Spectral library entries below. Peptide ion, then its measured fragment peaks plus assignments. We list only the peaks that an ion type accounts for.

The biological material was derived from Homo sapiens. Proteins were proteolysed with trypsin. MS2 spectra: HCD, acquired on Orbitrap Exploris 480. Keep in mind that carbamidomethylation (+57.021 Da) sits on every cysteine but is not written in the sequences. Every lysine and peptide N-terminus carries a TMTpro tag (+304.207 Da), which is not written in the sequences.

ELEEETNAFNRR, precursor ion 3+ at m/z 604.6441
112.087 219 imm R-NH3
120.081 165 imm F
158.092 130 y1-NH3
175.119 999 y1
241.081 131 internal-EE-H2O
243.133 103 internal-LE
259.092 135 internal-EE
305.214 456 cleaved tag
428.236 192 y3-NH3
434.256 470 b1
439.732 501 y7 2+
504.253 298 y8 2+
547.341 473 b2
568.774 341 y9 2+
575.303 403 y4-NH3
598.970 92 prec-NH3 3+
646.341 327 y5-NH3
676.382 778 b3
689.838 477 y11 2+
760.383 459 y6-NH3
777.424 98 a4
805.426 525 b4
861.431 382 y7-NH3
878.457 151 y7
934.467 337 b5
990.474 228 y8-NH3
1007.501 97 y8
1119.517 359 y9-NH3
1248.558 319 y10-NH3
1265.587 97 y10
1361.642 271 y11-NH3
Confidence: 0.99

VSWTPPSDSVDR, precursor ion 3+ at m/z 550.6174
112.087 47 imm R-NH3
158.092 82 y1-NH3
159.091 213 imm W
175.119 504 y1
300.119 57 internal-PSD
305.214 600 cleaved tag
376.287 162 a1
388.182 212 y7 2+
397.171 52 internal-PPSD
404.282 497 b1
436.708 389 y8 2+
473.305 85 b2-H2O
476.245 257 y4
491.314 387 b2
591.273 111 y5
601.246 50 internal-PSDSVD
649.395 179 a3
659.383 102 b3-H2O
677.393 230 b3
678.304 362 y6
750.447 63 a4
757.346 101 y7-H2O
758.333 47 y7-NH3
760.431 112 b4-H2O
775.356 999 y7
778.439 206 b4
872.408 529 y8
Confidence: 0.99

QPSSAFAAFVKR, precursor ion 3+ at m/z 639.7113
120.080 376 imm F
175.118 346 y1
305.214 268 cleaved tag
405.277 251 a1
433.271 999 b1
590.393 103 y2-NH3
607.419 55 y2
686.377 51 b4-H2O
689.462 58 y3-NH3
704.387 65 b4
742.929 885 y11 2+
775.424 241 b5
836.531 60 y4-NH3
853.555 85 y4
894.495 54 a6
907.567 61 y5-NH3
922.493 71 b6
924.592 144 y5
993.529 54 b7
995.629 160 y6
1064.565 60 b8
1142.699 148 y7
1213.734 78 y8
1300.769 94 y9
1310.712 62 b10
1311.719 68 b10 isotope
1387.799 79 y10
1467.834 73 y11-NH3
1484.851 827 y11
Confidence: 0.99